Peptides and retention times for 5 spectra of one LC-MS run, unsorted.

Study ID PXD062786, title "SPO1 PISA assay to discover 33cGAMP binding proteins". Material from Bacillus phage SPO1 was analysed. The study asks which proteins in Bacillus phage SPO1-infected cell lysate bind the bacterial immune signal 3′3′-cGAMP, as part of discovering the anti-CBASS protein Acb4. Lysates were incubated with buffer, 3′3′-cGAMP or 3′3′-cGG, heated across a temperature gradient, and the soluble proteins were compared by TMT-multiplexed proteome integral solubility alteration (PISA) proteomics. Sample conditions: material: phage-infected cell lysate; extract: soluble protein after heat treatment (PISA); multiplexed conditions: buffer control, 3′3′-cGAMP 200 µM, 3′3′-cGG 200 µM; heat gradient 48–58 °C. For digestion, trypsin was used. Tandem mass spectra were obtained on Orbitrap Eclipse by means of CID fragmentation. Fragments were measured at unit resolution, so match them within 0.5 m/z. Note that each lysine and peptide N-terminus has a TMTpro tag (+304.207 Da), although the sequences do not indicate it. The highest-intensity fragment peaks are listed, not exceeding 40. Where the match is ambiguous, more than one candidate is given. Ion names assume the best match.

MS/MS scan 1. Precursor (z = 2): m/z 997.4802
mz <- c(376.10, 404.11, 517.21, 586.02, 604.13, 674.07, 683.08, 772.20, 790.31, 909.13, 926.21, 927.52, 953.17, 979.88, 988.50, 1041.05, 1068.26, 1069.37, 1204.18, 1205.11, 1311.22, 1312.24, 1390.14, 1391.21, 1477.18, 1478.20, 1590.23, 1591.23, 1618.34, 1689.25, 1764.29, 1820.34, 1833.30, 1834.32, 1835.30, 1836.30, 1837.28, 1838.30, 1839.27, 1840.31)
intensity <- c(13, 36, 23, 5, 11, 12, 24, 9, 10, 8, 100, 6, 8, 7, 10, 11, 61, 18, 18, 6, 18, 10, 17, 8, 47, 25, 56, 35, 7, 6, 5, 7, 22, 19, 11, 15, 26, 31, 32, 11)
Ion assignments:
y6+: 683.08
y8+ +NE: 926.21
y9+ +D: 1041.05
y10+ +Y: 1204.18
y11+ +W: 1390.14
y12+ +S: 1477.18
y13+ +I: 1590.23
b1+ +V: 404.11
b2+ +I: 517.21
b3+ +S: 604.13
b4+ +W: 790.31
b5+ +Y: 953.17
b6+ +D: 1068.26
b8+ +NE: 1311.22
b11+ +SGY: 1618.34
y8-NH3+: 909.13
b3-H2O+: 586.02
b4-H2O+: 772.20
y3+ or a1+: 376.10
precursor-H2O++: 988.50
b6+ 13C: 1069.37
y10+ 13C: 1205.11
b8+ 13C: 1312.24
y11+ 13C: 1391.21
y12+ 13C: 1478.20
y13+ 13C: 1591.23
Interpretation: VISWYDNESGYSNR (99%)
Eluted at 118.4 min

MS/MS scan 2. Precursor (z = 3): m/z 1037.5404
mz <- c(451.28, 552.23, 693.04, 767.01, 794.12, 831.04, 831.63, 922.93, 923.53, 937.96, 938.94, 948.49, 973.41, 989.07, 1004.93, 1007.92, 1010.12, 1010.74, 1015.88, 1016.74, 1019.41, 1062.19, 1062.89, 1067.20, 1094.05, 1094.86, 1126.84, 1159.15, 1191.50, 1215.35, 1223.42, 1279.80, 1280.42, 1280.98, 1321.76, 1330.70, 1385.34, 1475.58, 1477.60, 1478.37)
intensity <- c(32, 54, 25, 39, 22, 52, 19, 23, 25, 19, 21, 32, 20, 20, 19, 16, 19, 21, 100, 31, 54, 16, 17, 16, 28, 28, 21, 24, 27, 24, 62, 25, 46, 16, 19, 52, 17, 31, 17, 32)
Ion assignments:
y1+ +K: 451.28
y2+ +T: 552.23
y5+ +EEI: 923.53
b7++: 767.01
b8++ +E: 831.63
b10++ +SM(+15.99): 948.49
b13++ +YEE: 1159.15
b14++ +E: 1223.42
b15++ +I: 1280.42
b16++ +T: 1330.70
b16-H2O++: 1321.76
y7+ or b14-NH3++: 1215.35
Interpretation: KNELEYFESM(+15.99)YEEEITK (99%)
Eluted at 171.0 min

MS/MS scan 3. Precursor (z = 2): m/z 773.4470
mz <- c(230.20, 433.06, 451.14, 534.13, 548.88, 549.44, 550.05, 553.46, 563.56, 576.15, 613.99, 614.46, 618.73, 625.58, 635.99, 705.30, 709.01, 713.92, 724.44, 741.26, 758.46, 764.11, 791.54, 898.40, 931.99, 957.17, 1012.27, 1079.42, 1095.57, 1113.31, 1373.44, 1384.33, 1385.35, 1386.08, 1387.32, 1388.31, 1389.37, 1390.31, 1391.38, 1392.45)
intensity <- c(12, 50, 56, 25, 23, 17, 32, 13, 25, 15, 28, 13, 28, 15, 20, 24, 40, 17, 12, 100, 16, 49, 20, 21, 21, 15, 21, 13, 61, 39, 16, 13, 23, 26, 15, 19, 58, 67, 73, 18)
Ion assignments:
y1+ +K: 451.14
y2+ +Y: 613.99
y6+: 898.40
y8+ +GG: 1012.27
y9+ +T: 1113.31
b1+ +Q: 433.06
b2+ +T: 534.13
b5+ +GGG: 705.30
b9+: 1095.57
precursor-H2O++: 764.11
Interpretation: QTGGGAGVYK (99%)
Eluted at 45.8 min

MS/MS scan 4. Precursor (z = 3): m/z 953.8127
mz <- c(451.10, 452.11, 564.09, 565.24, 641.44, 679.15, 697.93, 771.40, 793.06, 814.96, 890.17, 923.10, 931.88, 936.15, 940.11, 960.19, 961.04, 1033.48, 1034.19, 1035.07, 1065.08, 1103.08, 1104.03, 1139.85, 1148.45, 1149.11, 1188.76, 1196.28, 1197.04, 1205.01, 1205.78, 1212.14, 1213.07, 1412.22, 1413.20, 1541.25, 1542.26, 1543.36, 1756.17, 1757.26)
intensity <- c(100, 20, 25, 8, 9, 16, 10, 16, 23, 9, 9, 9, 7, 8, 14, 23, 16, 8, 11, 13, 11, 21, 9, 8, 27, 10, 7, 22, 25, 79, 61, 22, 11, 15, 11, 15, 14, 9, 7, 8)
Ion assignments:
y1+ +K: 451.10
y2+ +I: 564.09
y3+ +D: 679.15
y4+ +N: 793.06
y5+ +F: 940.11
b6+: 936.15
b7+ +E: 1065.08
b8+ +F: 1212.14
b10+ +SL: 1412.22
b11+ +E: 1541.25
b14++ +SQY: 960.19
b15++ +F: 1034.19
b17++ +ND: 1148.45
b18++ +I: 1205.01
y5-NH3+: 923.10
b12++ or y11-H2O++: 814.96
y1+ 13C: 452.11
y2+ 13C: 565.24
b8+ 13C: 1213.07
b10+ 13C: 1413.20
b11+ 13C: 1542.26
Interpretation: SNTQNSEFSLESQYFNDIK (99%)
Eluted at 158.7 min

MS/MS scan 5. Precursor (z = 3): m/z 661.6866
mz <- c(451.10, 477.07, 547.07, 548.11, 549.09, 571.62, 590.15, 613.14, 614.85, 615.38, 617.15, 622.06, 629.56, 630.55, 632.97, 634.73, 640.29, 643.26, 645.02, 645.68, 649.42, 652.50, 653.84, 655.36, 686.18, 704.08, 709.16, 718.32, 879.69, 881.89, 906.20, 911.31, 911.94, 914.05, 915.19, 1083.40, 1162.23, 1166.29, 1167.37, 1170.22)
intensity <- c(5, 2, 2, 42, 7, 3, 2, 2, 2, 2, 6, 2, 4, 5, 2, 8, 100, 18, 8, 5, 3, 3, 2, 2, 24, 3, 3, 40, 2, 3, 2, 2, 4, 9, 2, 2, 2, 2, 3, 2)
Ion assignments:
y1+ +K: 451.10
y2+ +P: 548.11
y7++: 571.62
b6+: 1083.40
b7+ +S: 1170.22
b9++ +HQ: 718.32
b9-H2O++: 709.16
y2+ 13C: 549.09
Interpretation: YM(+15.99)PEELSHQPK (99%)
Eluted at 65.3 min